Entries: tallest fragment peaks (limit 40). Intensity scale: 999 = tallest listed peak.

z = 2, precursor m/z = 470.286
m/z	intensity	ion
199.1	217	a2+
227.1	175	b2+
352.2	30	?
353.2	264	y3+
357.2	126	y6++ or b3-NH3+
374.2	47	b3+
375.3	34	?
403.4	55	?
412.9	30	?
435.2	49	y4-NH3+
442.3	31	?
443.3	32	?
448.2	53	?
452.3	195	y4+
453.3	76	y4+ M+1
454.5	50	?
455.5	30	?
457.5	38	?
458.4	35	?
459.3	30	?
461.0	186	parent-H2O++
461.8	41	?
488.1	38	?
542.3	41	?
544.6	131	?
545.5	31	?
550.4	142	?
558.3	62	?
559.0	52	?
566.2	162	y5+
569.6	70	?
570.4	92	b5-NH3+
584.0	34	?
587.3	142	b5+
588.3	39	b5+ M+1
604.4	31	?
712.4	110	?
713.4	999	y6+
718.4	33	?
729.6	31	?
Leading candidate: LIFNVPAR(+10.01) (near certain)
Theoretical neutral mass: 938.5577 Da
Matched intensity: 68%
Bonds covered: 4 of 7
Source protein: Large ribosomal subunit assembly factor BipA (bipA, A0A0H3KC48)
Measured neutral mass: 938.557 Da

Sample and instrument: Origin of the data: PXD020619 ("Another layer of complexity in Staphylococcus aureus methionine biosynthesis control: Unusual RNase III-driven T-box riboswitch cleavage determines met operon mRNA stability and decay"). Organism: Staphylococcus aureus subsp. aureus str. Newman. The protease here was trypsin. Peptides were fragmented with CID. The fragment scans are low resolution (about ±0.5 m/z).